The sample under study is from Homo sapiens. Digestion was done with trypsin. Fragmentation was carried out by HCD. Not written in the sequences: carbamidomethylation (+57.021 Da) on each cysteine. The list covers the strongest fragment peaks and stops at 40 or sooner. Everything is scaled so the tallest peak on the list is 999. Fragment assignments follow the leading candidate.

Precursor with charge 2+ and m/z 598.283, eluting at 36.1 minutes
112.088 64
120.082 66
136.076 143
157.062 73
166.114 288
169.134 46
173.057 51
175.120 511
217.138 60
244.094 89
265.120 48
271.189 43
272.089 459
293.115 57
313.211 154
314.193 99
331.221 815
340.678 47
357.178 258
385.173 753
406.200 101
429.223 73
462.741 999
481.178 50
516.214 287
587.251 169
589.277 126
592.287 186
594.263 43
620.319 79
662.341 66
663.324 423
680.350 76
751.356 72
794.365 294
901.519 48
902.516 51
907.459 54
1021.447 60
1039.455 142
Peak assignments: 112.09 is imm R-NH3, 136.08 is imm Y, 157.06 is b2, 173.06 is int(GD), 175.12 is y1, 244.09 is a3, 272.09 is b3, 313.21 is y2-H2O, 314.19 is y2-NH3, 331.22 is y2, 340.68 is y5 2+, 357.18 is a4, 385.17 is b4, 406.20 is y6 2+, 429.22 is y3-NH3, 462.74 is y7 2+, 481.18 is int(MAYD), 516.21 is b5, 587.25 is b6, 589.28 is precursor-H2O 2+, 592.29 is y4-NH3, 662.34 is y5-H2O, 663.32 is y5-NH3, 680.35 is y5, 794.37 is y6-NH3, 1021.45 is b9
Best match: [Acetyl]-GGDLMAYDRR, probability 99%
Mods: acetylation on the N-terminus; Calculated mass: 1194.5452 Da; Intensity explained: 85%; Protein match: Heterogeneous nuclear ribonucleoprotein K (HNRNPK, P61978); Protein positions: 317-326; Protein's organism: Homo sapiens; Precursor neutral mass: 1194.551 Da; Residues whose order the peaks leave open: G1-G2, Y7-D8